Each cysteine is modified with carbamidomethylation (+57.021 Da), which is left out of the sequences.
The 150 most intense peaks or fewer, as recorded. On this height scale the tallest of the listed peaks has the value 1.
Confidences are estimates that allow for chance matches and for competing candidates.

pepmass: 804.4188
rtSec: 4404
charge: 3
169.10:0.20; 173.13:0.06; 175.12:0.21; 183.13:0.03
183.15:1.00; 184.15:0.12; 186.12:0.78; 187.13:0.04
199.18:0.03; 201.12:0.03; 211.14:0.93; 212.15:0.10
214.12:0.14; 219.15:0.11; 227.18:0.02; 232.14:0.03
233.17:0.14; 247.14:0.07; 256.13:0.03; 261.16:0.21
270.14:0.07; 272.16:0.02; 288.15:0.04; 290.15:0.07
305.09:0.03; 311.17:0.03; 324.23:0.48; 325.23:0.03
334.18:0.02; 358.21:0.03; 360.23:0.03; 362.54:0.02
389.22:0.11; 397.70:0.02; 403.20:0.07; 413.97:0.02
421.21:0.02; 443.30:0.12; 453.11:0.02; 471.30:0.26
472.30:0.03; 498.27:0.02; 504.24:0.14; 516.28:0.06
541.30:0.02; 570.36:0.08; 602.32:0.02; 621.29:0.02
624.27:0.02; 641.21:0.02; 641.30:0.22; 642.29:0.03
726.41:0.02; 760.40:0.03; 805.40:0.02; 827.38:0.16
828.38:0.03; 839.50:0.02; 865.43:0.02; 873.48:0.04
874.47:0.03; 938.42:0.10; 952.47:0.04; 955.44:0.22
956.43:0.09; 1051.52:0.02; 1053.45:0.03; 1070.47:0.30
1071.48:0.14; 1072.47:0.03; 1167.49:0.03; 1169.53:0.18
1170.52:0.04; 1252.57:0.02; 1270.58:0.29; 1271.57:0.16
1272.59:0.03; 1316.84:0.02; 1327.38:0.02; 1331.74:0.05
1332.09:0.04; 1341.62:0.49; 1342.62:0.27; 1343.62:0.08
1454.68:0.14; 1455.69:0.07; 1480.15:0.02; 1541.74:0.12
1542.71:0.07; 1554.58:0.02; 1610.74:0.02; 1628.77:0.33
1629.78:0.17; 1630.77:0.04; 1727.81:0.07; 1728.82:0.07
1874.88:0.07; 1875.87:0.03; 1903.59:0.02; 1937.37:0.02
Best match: NVPIIFVSSIATVDQWHDVDR (99%)
Calculated mass: 2410.2281 Da
Measured neutral mass: 2410.235 Da
Residues the ladder does not order: N1-V2, I4-V7, S9-I10
Peak assignments: 175.12 y1, 290.15 y2, 389.22 y3, 504.24 y4, 641.30 y5, 827.38 y6, 955.44 y7, 1070.47 y8, 1169.53 y9, 1270.58 y10, 1341.62 y11, 1541.74 y13, 1628.77 y14, 214.12 b2, 311.17 b3, 624.27 y5-NH3, 938.42 y7-NH3, 1053.45 y8-NH3, 1252.57 y10-H2O, 1610.74 y14-H2O, 186.12 a2, 173.13 int(SI-CO), 183.15 int(PI-CO), 199.18 int(II-CO), 201.12 int(SI), 211.14 int(PI), 219.15 int(FV-CO), 227.18 int(II), 233.17 int(IF-CO), 247.14 int(FV), 261.16 int(IF), 270.14 int(SSI-H2O), 288.15 int(SSI), 324.23 int(PII), 334.18 int(FVS), 360.23 int(IFV), 421.21 int(FVSS), 471.30 int(PIIF), 570.36 int(PIIFV), 184.15 int(PI-CO) iso1, 187.13 a2 iso1, 212.15 int(PI) iso1, 325.23 int(PII) iso1, 472.30 int(PIIF) iso1, 828.38 y6 iso1, 1071.48 y8 iso1, 1072.47 y8 iso2, 1342.62 y11 iso1, 1343.62 y11 iso2, 1629.78 y14 iso1, 1630.77 y14 iso2

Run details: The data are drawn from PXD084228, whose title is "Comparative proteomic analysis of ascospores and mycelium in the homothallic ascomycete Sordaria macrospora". Source organism: Sordaria macrospora. Recorded for this sample: genotype: wild type; medium: SWG medium. Peptides were produced with trypsin as the protease. Instrument = Q Exactive HF; fragmentation = HCD.